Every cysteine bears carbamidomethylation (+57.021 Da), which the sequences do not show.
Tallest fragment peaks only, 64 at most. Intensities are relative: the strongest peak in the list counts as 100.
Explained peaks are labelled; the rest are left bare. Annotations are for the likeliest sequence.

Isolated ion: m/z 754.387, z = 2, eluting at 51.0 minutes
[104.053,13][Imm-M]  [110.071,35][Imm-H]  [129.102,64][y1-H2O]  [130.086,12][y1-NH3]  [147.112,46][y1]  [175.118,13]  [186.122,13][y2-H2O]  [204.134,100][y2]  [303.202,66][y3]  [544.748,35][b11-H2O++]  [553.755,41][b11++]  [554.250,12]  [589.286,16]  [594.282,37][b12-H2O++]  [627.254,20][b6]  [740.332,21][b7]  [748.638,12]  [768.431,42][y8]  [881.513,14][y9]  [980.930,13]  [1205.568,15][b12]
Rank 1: MSGVDHIHAGTVVGK
Match probability: 75%
Alternatives: M[Oxidation]AGVDHIHAGTVVGK (10%)
Measured neutral mass: 1506.759 Da

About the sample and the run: Conditions of this sample: organism: marine phytoplankton community (marine metagenome); material: seawater particulate biomass on GFF filter; setting: coastal Antarctic surface ocean, shipboard incubation; treatment: iron + zinc. Cleaved with trypsin. Run on Orbitrap Fusion.